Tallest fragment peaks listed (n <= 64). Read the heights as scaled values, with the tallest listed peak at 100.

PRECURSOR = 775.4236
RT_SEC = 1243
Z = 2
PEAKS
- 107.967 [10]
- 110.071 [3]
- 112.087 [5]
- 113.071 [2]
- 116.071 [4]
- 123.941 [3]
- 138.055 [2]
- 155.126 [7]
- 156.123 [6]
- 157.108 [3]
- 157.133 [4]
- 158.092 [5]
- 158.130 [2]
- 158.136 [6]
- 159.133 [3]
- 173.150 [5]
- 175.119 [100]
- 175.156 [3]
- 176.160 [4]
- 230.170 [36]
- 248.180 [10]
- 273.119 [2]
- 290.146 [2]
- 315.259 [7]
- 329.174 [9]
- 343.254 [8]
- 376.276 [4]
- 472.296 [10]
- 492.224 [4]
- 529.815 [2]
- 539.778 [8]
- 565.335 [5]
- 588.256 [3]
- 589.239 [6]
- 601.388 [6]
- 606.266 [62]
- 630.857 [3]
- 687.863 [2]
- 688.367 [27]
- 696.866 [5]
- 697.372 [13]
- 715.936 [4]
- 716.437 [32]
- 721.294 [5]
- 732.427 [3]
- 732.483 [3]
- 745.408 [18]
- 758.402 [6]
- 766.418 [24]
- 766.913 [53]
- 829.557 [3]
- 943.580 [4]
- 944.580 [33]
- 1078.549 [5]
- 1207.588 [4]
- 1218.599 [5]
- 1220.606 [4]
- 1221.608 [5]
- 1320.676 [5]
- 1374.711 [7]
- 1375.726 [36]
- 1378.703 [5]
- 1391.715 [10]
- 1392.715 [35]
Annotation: 112.09: R-NH3 immonium | 157.11: y1-H2O | 158.09: y1-NH3 | 175.12: y1 | 230.17: whole tag | 273.12: y2-NH3 | 290.15: y2 | 315.26: a1 | 343.25: b1 | 472.30: b2 | 492.22: y4 | 529.82: b5 2+ | 539.78: y7 2+ | 565.34: b6 2+ | 588.26: y5-H2O | 589.24: y5-NH3 | 606.27: y5 | 630.86: b7 2+ | 688.37: b8 2+ | 721.29: y6 | 766.42: parent-H2O 2+ | 766.91: parent-NH3 2+ | 829.56: b3 | 944.58: b4 | 1078.55: y7 | 1207.59: y8 | 1375.73: b8
Match: (tmt)-LEK(tmt)DNAMDR (very strong, 99%)
Modifications: a TMT 6/10/11-plex tag on the N-terminus and a TMT 6/10/11-plex tag on K3; Precursor mass error: -0.6 ppm; Explained intensity: 64%; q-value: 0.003; Protein: Tropomyosin (A4URH3); Observed mass: 1548.833 Da; Order taken from the database: none

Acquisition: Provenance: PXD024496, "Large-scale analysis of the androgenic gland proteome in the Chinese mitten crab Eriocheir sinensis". The sample is from Eriocheir sinensis. Conditions of this sample: material: androgenic gland. Peptides were produced with trypsin as the protease. Data were collected with HCD fragmentation on Q Exactive HF.